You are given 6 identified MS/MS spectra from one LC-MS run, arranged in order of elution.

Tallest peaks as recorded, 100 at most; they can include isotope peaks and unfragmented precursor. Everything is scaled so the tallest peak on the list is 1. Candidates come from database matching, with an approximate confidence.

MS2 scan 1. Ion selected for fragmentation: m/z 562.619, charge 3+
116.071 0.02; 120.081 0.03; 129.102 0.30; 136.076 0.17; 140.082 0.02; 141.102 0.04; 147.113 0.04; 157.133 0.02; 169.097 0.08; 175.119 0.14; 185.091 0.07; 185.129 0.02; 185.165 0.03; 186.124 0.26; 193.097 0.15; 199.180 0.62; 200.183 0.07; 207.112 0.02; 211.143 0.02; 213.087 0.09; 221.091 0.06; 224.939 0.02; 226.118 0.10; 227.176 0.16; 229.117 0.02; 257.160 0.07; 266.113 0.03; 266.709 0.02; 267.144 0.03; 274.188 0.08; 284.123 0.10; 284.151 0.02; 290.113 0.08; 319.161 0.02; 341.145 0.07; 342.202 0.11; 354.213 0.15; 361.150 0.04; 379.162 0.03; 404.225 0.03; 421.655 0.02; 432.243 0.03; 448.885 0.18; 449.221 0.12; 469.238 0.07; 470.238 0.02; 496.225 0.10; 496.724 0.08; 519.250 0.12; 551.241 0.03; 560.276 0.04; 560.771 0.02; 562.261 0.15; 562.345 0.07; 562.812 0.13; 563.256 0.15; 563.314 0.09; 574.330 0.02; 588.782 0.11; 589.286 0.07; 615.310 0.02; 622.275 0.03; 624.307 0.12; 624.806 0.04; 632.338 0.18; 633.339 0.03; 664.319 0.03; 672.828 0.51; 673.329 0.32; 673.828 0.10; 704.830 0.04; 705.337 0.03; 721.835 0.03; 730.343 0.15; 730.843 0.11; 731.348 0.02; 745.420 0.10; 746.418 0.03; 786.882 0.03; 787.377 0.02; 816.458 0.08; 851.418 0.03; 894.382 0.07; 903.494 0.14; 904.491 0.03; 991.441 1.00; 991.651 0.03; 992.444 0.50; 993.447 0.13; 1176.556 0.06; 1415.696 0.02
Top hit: IIDPAGKPGSQACSWR, probable, 90%
Assignments: 991.441 is y9; 199.180 is a2; 672.828 is y13++; 992.444 is y9 isotope; 673.329 is y13++ isotope; 186.124 is int GK; 448.885 is y13+++; 227.176 is b2; 730.343 is y14++; 354.213 is int PAGK; 175.119 is y1; 993.447 is y9 2nd isotope; 449.221 is y13+++ isotope; 624.307 is y12++; 730.843 is y14++ isotope; 588.782 is y11++; 342.202 is b3; 226.118 is int PAG; 673.828 is y13++ 2nd isotope; 496.225 is y9++; 284.123 is int DPA; 213.087 is int DP; 496.724 is y9++ isotope; 169.097 is int PA; 589.286 is y11++ isotope; 200.183 is a2 isotope; 894.382 is y8; 257.160 is int AGK; 341.145 is int DPAG; 185.091 is int DP-CO; 1176.556 is y11; 560.276 is y10++; 141.102 is int PA-CO; 624.806 is y12++ isotope; 551.241 is y4; 664.319 is y13-NH3++; 721.835 is y14-NH3++; 622.275 is y5; 786.882 is y15++; 731.348 is y14++ 2nd isotope; 229.117 is int ID; 787.377 is y15++ isotope

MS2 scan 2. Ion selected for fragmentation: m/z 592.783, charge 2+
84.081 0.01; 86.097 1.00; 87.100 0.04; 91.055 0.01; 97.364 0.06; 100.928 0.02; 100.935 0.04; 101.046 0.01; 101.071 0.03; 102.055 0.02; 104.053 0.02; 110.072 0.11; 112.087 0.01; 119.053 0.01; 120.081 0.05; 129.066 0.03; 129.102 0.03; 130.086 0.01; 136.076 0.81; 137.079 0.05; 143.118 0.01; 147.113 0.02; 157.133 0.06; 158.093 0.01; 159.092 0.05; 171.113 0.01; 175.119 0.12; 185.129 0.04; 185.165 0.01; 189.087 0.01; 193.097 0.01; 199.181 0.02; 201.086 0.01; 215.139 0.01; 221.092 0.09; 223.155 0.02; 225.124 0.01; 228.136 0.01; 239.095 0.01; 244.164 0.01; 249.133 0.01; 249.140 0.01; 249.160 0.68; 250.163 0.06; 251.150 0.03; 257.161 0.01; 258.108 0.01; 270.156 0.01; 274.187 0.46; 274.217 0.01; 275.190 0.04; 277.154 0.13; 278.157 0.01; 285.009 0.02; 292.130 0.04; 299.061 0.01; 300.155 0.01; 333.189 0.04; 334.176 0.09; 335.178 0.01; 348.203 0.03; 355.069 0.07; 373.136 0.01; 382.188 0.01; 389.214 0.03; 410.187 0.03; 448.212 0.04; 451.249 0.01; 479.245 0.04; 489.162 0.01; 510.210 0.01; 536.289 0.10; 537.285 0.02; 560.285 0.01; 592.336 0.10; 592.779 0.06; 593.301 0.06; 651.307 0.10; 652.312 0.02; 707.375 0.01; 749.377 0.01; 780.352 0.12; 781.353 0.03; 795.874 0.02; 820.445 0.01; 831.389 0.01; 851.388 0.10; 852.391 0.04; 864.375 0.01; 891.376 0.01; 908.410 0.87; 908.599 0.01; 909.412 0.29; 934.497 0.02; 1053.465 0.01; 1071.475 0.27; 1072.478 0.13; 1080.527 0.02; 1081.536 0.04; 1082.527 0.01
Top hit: IYGAEDFDVR, secure, 99%
Assignments: 86.097 is L/I immonium; 908.410 is y8; 136.076 is Y immonium; 249.160 is a2; 274.187 is y2; 909.412 is y8 isotope; 1071.475 is y9; 277.154 is b2; 1072.478 is y9 isotope; 780.352 is y6; 175.119 is y1; 651.307 is y5; 851.388 is y7; 221.092 is int YG; 334.176 is b3; 592.779 is prec++; 250.163 is a2 isotope; 120.081 is F immonium; 137.079 is Y immonium isotope; 275.190 is y2 isotope; 87.100 is L/I immonium isotope; 852.391 is y7 isotope; 292.130 is int YGA; 781.353 is y6 isotope; 101.071 is int GA-CO; 389.214 is y3; 129.066 is int GA; 652.312 is y5 isotope; 102.055 is E immonium; 335.178 is b3 isotope; 193.097 is int YG-CO; 201.086 is int AE; 257.161 is y2-NH3; 158.093 is y1-NH3; 258.108 is int GAE; 891.376 is y8-NH3; 112.087 is R-NH3 immonium; 1053.465 is y9-H2O; 373.136 is int GAED; 278.157 is b2 isotope

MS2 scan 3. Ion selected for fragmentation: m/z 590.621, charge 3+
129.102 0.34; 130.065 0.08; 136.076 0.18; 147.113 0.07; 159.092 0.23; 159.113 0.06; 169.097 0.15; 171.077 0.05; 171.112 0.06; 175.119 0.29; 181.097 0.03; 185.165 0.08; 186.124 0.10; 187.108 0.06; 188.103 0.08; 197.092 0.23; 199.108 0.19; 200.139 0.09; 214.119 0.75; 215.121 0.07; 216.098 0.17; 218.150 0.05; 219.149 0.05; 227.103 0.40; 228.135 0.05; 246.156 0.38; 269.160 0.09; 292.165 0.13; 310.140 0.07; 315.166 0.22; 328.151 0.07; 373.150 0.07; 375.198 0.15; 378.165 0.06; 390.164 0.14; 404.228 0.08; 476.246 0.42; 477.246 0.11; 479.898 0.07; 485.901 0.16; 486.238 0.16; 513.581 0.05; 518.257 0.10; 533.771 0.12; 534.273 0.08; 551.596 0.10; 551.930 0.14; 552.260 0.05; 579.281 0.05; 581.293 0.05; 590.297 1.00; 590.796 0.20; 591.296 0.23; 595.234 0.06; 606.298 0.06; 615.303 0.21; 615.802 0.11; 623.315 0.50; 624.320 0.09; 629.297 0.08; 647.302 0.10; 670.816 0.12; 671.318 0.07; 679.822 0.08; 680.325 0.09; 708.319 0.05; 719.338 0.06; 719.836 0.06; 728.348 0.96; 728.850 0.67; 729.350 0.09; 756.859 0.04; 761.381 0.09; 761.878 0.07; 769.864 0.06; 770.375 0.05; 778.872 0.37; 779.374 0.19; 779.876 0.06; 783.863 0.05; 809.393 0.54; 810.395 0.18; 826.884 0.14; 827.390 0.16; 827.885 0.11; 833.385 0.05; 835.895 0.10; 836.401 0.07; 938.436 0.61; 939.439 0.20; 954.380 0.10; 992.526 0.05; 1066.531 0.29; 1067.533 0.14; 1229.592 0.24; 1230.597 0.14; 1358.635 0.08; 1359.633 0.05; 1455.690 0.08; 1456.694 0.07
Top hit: VNTPEYKEWFTEAR, secure, 99%
Assignments: 728.348 is y11++; 214.119 is b2; 728.850 is y11++ isotope; 938.436 is y7; 809.393 is y6; 623.315 is y5; 476.246 is y4; 227.103 is int PE; 246.156 is y2; 778.872 is y12++; 175.119 is y1; 1066.531 is y8; 1229.592 is y9; 159.092 is W immonium; 197.092 is b2-NH3; 591.296 is int KEWF; 315.166 is b3; 615.303 is y9++; 939.439 is y7 isotope; 199.108 is int TP; 779.374 is y12++ isotope; 810.395 is y6 isotope; 136.076 is Y immonium; 216.098 is int NT; 485.901 is y11+++; 827.390 is y13-H2O++ isotope; 486.238 is y11+++ isotope; 375.198 is y3; 390.164 is int PEY; 826.884 is y13-H2O++; 1067.533 is y8 isotope; 1230.597 is y9 isotope; 292.165 is int YK; 670.816 is y10-H2O++; 533.771 is y8++; 477.246 is y4 isotope; 615.802 is y9++ isotope; 827.885 is y13-H2O++ 2nd isotope; 835.895 is y13++; 647.302 is int PEYKE; 518.257 is int PEYK; 186.124 is a2; 680.325 is y10++ isotope; 624.320 is y5 isotope; 729.350 is y11++ 2nd isotope; 679.822 is y10++; 1455.690 is y11; 188.103 is y3++; 1358.635 is y10; 534.273 is y8++ isotope; 328.151 is int TPE; 310.140 is int TPE-H2O; 671.318 is y10-H2O++ isotope; 836.401 is y13++ isotope; 215.121 is b2 isotope; 1456.694 is y11 isotope; 719.836 is y11-NH3++; 719.338 is y11-H2O++; 769.864 is y12-H2O++; 171.112 is int TP-CO; 779.876 is y12++ 2nd isotope; 378.165 is int FTE; 833.385 is int PEYKEW; 1359.633 is y10 isotope; 181.097 is int TP-H2O

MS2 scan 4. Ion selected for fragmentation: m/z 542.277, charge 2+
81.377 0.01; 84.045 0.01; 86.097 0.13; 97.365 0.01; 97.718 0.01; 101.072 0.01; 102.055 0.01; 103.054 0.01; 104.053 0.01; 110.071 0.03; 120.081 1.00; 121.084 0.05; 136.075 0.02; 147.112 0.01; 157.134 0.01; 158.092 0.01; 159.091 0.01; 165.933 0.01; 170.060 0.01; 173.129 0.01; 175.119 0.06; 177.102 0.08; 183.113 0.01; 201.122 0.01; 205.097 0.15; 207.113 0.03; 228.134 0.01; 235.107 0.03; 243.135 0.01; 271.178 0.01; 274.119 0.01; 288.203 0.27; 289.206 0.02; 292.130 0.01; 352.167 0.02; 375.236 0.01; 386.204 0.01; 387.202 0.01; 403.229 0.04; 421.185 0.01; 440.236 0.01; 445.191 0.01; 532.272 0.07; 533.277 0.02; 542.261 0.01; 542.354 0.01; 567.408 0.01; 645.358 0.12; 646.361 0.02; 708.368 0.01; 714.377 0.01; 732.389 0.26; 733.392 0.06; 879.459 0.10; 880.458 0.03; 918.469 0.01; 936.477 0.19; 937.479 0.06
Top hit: FGFSLEDIR, secure, 99%
Assignments: 120.081 is F immonium; 288.203 is y2; 732.389 is y6; 936.477 is y8; 205.097 is b2; 86.097 is L/I immonium; 645.358 is y5; 879.459 is y7; 177.102 is a2; 532.272 is y4; 937.479 is y8 isotope; 733.392 is y6 isotope; 175.119 is y1; 121.084 is F immonium isotope; 403.229 is y3; 207.113 is int FS-CO; 235.107 is int FS; 880.458 is y7 isotope; 289.206 is y2 isotope; 352.167 is b3; 646.361 is y5 isotope; 533.277 is y4 isotope; 201.122 is int SL; 292.130 is int GFS; 421.185 is b4-H2O; 173.129 is int SL-CO; 158.092 is y1-NH3; 918.469 is y8-H2O; 274.119 is int GFS-H2O; 271.178 is y2-NH3; 714.377 is y6-H2O; 102.055 is E immonium; 386.204 is y3-NH3; 445.191 is int SLED; 183.113 is int SL-H2O; 243.135 is int LE; 440.236 is y7++; 84.045 is E-H2O immonium

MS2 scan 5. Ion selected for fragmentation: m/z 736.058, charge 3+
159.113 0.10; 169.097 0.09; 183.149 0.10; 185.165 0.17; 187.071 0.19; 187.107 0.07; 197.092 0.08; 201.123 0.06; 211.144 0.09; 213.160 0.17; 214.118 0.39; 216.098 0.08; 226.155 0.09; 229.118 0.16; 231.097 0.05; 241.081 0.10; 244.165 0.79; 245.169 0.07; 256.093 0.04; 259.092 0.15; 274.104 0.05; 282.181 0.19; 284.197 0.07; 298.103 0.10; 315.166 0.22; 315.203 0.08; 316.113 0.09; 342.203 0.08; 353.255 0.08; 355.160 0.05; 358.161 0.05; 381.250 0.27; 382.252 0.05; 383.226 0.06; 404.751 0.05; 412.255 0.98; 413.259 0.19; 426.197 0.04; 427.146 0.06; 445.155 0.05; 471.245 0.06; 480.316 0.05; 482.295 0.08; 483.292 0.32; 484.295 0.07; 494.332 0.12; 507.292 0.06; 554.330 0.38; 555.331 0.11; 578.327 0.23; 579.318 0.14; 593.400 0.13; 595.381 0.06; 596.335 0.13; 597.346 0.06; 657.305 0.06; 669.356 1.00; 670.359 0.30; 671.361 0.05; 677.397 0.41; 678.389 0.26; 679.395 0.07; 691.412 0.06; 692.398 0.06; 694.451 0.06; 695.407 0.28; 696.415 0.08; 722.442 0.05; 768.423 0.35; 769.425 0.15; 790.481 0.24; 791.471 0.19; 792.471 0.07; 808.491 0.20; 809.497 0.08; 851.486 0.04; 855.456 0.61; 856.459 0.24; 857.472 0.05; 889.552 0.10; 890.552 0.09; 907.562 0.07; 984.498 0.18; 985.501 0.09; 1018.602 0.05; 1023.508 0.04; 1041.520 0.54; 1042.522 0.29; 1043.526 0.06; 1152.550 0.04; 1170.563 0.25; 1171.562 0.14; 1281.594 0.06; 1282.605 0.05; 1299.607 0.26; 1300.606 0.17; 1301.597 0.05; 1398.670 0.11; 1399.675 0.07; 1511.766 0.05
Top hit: VNTPIAVLVEEGESVDAAPAPK, secure, 99%
Assignments: 669.356 is y7; 412.255 is y4; 244.165 is y2; 855.456 is y9; 1041.520 is y11; 677.397 is b7-H2O; 214.118 is b2; 554.330 is y6; 768.423 is y8; 483.292 is y5; 670.359 is y7 isotope; 1042.522 is y11 isotope; 695.407 is b7; 381.250 is int PIAV; 1299.607 is y13; 1170.563 is y12; 856.459 is y9 isotope; 790.481 is b8-H2O; 578.327 is b6-H2O; 315.166 is b3; 808.491 is b8; 282.181 is int PIA; 413.259 is y4 isotope; 187.071 is int EG; 791.471 is b8-NH3; 984.498 is y10; 1300.606 is y13 isotope; 213.160 is int VL; 185.165 is int VL-CO; 229.118 is int VE; 259.092 is int EE; 769.425 is y8 isotope; 1171.562 is y12 isotope; 579.318 is b6-NH3; 596.335 is b6; 593.400 is int PIAVLV; 494.332 is int PIAVL; 555.331 is y6 isotope; 1398.670 is y14; 183.149 is int PI-CO; 298.103 is int EEG-H2O; 159.113 is int SV-CO; 241.081 is int EE-H2O; 889.552 is b9-H2O; 316.113 is int EEG; 169.097 is int AP; 211.144 is int PI; 226.155 is y2-H2O; 890.552 is b9-H2O isotope; 985.501 is y10 isotope; 342.203 is int LVE; 216.098 is int NT; 809.497 is b8 isotope; 197.092 is b2-NH3; 696.415 is b7 isotope; 315.203 is y3; 187.107 is int SV; 907.562 is b9; 284.197 is int IAV; 1399.675 is y14 isotope; 484.295 is y5 isotope; 792.471 is b8-NH3 isotope; 245.169 is y2 isotope; 1281.594 is y13-H2O; 471.245 is int LVEE; 201.123 is int VE-CO; 383.226 is int TPIA; 1043.526 is y11 2nd isotope; 507.292 is b5-H2O; 382.252 is int PIAV isotope; 231.097 is int EE-CO; 355.160 is int DAAP; 1282.605 is y13-H2O isotope; 274.104 is int GES; 671.361 is y7 2nd isotope; 1511.766 is y15; 358.161 is int VEE; 445.155 is int EEGE; 256.093 is int GES-H2O; 1152.550 is y12-H2O; 1023.508 is y11-H2O

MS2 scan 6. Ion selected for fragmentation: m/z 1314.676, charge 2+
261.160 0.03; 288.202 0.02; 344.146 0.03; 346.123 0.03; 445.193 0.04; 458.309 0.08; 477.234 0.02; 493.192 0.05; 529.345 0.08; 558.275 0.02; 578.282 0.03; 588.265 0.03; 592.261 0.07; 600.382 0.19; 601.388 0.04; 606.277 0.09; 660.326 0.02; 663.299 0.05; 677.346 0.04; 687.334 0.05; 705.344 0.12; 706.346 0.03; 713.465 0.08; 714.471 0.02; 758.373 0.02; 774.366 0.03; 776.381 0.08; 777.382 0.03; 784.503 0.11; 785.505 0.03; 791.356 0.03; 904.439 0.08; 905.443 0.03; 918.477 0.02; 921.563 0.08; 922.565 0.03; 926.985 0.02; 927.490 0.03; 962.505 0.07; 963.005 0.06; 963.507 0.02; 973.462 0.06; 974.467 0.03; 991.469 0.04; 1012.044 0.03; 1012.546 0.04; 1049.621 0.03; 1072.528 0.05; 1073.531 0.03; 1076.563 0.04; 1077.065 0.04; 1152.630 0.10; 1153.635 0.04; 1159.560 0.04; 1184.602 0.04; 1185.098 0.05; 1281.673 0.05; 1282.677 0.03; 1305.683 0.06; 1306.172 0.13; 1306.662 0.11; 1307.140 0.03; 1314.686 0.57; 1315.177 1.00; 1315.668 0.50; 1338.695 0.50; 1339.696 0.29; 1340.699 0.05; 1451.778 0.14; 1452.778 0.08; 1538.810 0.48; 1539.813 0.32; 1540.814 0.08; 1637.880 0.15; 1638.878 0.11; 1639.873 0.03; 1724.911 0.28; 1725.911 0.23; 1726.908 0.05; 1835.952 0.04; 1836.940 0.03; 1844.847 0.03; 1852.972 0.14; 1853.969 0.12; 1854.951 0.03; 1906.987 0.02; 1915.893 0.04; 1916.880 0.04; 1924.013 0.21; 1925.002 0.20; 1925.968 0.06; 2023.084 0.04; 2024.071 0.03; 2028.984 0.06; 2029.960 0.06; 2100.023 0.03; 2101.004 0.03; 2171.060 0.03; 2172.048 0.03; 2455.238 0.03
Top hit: IFTDEVAQSVSIGECQHAIAAGLIR, probable, 90%
Assignments: 1338.695 is y13; 1538.810 is y15; 1539.813 is y15 isotope; 1339.696 is y13 isotope; 1724.911 is y17; 1725.911 is y17 isotope; 1924.013 is y19; 1925.002 is y19 isotope; 600.382 is y6; 1637.880 is y16; 1852.972 is y18; 1451.778 is y14; 1306.172 is prec-NH3++; 705.344 is b6; 1853.969 is y18 isotope; 1638.878 is y16 isotope; 784.503 is y8; 1152.630 is y11; 606.277 is b5; 458.309 is y4; 904.439 is b8; 713.465 is y7; 1452.778 is y14 isotope; 921.563 is y9; 529.345 is y5; 776.381 is b7; 1540.814 is y15 2nd isotope; 962.505 is y19++; 963.005 is y19++ isotope; 973.462 is b9-H2O; 2028.984 is b19; 1305.683 is prec-H2O++; 1340.699 is y13 2nd isotope; 1726.908 is y17 2nd isotope; 1072.528 is b10-H2O; 1281.673 is y12; 493.192 is int FTDE; 1185.098 is y23++ isotope; 687.334 is b6-H2O; 1153.635 is y11 isotope; 445.193 is int TDEV; 1077.065 is y21++ isotope; 1915.893 is b18; 1012.546 is y20++ isotope; 1076.563 is y21++; 1835.952 is y18-NH3; 1159.560 is b11-H2O; 677.346 is a6; 991.469 is b9; 2023.084 is y20; 601.388 is y6 isotope; 1184.602 is y23++; 346.123 is int TDE; 2172.048 is b21 isotope; 785.505 is y8 isotope; 261.160 is b2; 1049.621 is y10; 2024.071 is y20 isotope; 1639.873 is y16 2nd isotope; 706.346 is b6 isotope; 578.282 is a5; 344.146 is int DEV; 905.443 is b8 isotope; 588.265 is b5-H2O; 1012.044 is y20++; 1282.677 is y12 isotope; 1073.531 is b10-H2O isotope; 2171.060 is b21; 1836.940 is y18-NH3 isotope; 922.565 is y9 isotope; 2100.023 is b20; 1844.847 is b17; 974.467 is b9-H2O isotope; 927.490 is y18++ isotope; 777.382 is b7 isotope; 926.985 is y18++; 477.234 is b4; 714.471 is y7 isotope; 963.507 is y19++ 2nd isotope; 758.373 is b7-H2O; 288.202 is y2; 918.477 is y18-NH3++; 1906.987 is y19-NH3

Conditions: Sample origin: Paracoccus denitrificans SD1. Enzymatic digestion was performed using trypsin. Measured on Orbitrap Exploris 480 (HCD).